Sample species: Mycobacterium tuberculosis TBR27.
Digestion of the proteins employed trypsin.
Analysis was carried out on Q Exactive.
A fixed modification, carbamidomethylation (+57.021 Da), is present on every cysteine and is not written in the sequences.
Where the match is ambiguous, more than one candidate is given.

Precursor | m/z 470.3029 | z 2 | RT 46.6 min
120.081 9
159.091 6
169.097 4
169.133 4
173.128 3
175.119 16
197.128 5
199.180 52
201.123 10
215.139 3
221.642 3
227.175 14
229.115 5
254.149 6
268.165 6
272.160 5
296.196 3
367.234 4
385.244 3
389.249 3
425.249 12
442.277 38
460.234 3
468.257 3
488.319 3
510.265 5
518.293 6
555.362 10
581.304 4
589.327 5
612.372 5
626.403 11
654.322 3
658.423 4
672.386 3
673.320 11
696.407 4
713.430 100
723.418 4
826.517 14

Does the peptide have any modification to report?
No modification to report.

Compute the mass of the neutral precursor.
Result 938.591 Da; calc: (m/z − 1.00728) × 2.

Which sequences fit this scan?
ILSALPVAR [very high]

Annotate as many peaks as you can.
y1 175.119
y4 442.277
y4++ 221.642
y5 555.362
y6 626.403
y7 713.430
y8 826.517
b2 227.175
b4 385.244
y4-NH3 425.249
y7-NH3 696.407
b3-H2O 296.196
b4-H2O 367.234
a2 199.180
int PV-CO 169.133
int LS-CO 173.128
int PV 197.128
int LS 201.123
int LSA-H2O 254.149
int PVA 268.165
int LSA 272.160
Probably co-isolated: RVPDGEPGLLLSR [z=3] - b4 468.257, y4 488.319, b6 654.322, y6 658.423